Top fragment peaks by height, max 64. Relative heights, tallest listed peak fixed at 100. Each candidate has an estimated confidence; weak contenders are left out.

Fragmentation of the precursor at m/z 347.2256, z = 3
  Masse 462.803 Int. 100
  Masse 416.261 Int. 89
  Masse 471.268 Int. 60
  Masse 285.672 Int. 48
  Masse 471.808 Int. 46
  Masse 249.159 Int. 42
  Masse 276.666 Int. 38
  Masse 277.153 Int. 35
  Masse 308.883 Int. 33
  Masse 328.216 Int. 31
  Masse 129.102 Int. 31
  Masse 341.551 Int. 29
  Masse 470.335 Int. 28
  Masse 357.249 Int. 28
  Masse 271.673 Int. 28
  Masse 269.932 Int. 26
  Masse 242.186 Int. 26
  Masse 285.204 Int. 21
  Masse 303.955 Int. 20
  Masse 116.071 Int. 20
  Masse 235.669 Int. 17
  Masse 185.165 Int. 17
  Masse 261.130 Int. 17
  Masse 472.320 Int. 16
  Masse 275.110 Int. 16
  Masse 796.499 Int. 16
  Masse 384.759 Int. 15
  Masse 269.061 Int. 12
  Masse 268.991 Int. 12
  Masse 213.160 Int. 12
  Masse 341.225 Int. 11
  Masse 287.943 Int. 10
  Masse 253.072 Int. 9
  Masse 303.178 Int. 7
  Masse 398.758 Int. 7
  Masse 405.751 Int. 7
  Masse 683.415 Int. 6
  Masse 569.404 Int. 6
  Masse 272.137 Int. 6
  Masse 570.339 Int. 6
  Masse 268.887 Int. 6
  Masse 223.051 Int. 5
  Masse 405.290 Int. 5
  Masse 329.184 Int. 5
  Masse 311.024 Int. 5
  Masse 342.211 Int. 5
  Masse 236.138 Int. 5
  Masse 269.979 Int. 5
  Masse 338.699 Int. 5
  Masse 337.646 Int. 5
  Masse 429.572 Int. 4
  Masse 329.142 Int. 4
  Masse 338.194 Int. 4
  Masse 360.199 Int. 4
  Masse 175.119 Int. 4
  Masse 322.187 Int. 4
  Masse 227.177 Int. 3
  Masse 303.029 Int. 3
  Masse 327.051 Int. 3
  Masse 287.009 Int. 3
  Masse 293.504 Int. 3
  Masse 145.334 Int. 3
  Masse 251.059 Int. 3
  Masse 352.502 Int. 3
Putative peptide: DRAKVILKP [very strong]
Formula: C47H86N14O12
Mass error: +0.0 ppm
Bond coverage: 7 of 8
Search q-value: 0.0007
Organism: Homo sapiens
Neutral mass: 1038.655 Da
Residues whose order the peaks leave open: A3-K4
Labelled peaks: 462.803 is b8++ | 471.268 is b4 | 285.672 is b5++ | 276.666 is b5-H2O++ | 277.153 is b5-NH3++ | 308.883 is y8+++ | 341.551 is p-NH3+++ | 470.335 is y4 | 357.249 is y3 | 242.186 is internal LK | 285.204 is y5++ | 116.071 is y1 | 235.669 is y4++ | 185.165 is internal VI-CO | 796.499 is b7 | 213.160 is internal VI | 341.225 is p-H2O+++ | 398.758 is b7++ | 683.415 is b6 | 569.404 is y5 | 272.137 is b2 | 570.339 is b5 | 342.211 is b6++ | 236.138 is b4++ | 227.177 is internal IL

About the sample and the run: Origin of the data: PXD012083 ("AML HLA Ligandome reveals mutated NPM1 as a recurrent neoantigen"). Organism(s): Homo sapiens. The sample: material: peripheral blood mononuclear cells; clinical group: acute myeloid leukemia; extract: HLA-bound peptides (immunoprecipitation). The samples were not digested with a protease. Spectra were acquired by CID fragmentation.